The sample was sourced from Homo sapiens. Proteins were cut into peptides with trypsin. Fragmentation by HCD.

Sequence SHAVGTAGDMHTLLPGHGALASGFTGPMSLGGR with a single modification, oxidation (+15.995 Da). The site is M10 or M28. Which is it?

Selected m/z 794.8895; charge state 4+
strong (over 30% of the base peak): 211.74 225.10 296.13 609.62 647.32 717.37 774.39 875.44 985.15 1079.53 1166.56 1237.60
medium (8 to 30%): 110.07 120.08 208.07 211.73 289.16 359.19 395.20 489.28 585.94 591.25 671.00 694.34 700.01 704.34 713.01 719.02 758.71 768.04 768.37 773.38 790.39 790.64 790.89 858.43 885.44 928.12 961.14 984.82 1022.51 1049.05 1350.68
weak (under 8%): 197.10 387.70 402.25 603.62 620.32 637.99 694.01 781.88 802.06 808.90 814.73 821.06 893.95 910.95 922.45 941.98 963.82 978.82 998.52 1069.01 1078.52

The evidence from b19+++ at 609.62, y8 at 774.39 and y12 at 1166.56 fits M10 and not M28. The site is M10, that is, SHAVGTAGDM(ox)HTLLPGHGALASGFTGPMSLGGR.

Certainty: 99%
Matched peaks:
- 110.07: imm. H
- 120.08: imm. F
- 197.10: a2
- 225.10: b2
- 289.16: y3
- 296.13: b3
- 359.19: y7++
- 387.70: y8++
- 395.20: b4
- 402.25: y4
- 489.28: y5
- 585.94: b18+++
- 591.25: b12++
- 609.62: b19+++
- 620.32: y6
- 647.32: b20+++
- 671.00: b21+++
- 700.01: b22+++
- 704.34: b14++
- 717.37: y7
- 719.02: b23+++
- 768.04: b24+++
- 768.37: b24+++ iso1
- 774.39: y8
- 790.39: precursor-H2O++++
- 790.64: precursor-NH3++++
- 790.89: precursor-NH3++++ iso1
- 875.44: y9
- 885.44: y19++
- 928.12: y29+++
- 941.98: y20++
- 961.14: y30+++
- 984.82: y31+++
- 985.15: y31+++ iso1
- 998.52: y21++
- 1022.51: y10
- 1049.05: y22++
- 1069.01: b23-H2O++
- 1079.53: y11
- 1166.56: y12
- 1237.60: y13
- 1350.68: y14